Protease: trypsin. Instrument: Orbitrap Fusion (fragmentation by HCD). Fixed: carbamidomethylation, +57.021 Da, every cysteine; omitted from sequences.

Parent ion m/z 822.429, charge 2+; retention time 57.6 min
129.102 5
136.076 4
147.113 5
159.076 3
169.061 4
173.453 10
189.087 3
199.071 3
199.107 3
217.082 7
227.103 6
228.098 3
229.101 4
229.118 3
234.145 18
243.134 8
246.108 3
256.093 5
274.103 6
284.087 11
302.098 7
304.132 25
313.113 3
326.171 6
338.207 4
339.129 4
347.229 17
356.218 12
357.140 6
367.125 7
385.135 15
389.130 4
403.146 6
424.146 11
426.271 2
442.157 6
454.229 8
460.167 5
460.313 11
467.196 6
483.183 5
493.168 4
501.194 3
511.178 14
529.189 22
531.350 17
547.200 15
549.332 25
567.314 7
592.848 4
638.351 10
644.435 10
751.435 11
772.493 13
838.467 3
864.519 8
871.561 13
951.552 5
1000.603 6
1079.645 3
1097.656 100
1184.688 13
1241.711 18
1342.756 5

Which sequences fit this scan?
1. EGDTGSPEVQIALLSK | firm

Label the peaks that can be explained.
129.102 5 y1-H2O
136.076 4 unknown
147.113 5 y1
159.076 3 a2
169.061 4 b2-H2O
173.453 10 unknown
189.087 3 internal DT-CO
199.071 3 internal DT-H2O
199.107 3 internal PE-CO
217.082 7 internal DT
227.103 6 internal PE
228.098 3 internal TGS-H2O
229.101 4 unknown
229.118 3 internal EV
234.145 18 y2
243.134 8 unknown
246.108 3 internal TGS
256.093 5 unknown
274.103 6 a3
284.087 11 b3-H2O
302.098 7 b3
304.132 25 unknown
313.113 3 unknown
326.171 6 internal PEV
338.207 4 unknown
339.129 4 unknown
347.229 17 y3
356.218 12 unknown
357.140 6 unknown
367.125 7 unknown
385.135 15 b4-H2O
389.130 4 unknown
403.146 6 b4
424.146 11 unknown
426.271 2 internal QIAL
442.157 6 b5-H2O
454.229 8 internal PEVQ
460.167 5 b5
460.313 11 y4
467.196 6 unknown
483.183 5 unknown
493.168 4 unknown
501.194 3 unknown
511.178 14 unknown
529.189 22 b6-H2O
531.350 17 y5
547.200 15 b6
549.332 25 y10^2+
567.314 7 internal PEVQI
592.848 4 y11^2+
638.351 10 internal PEVQIA
644.435 10 y6
751.435 11 unknown
772.493 13 y7
838.467 3 unknown
864.519 8 unknown
871.561 13 y8
951.552 5 unknown
1000.603 6 y9
1079.645 3 y10-H2O
1097.656 100 y10
1184.688 13 y11
1241.711 18 y12
1342.756 5 y13

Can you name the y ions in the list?
y1, y2, y3, y4, y5, y6, y7, y8, y9, y10, y11, y12 and y13.

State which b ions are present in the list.
b3, b4, b5 and b6.

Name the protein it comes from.
Small ribosomal subunit protein uS15 (rpsO, A0A2D3W5Z7, Sulfurospirillum cavolei), residues 19 to 34; the same sequence is also encoded elsewhere (other genes: 1).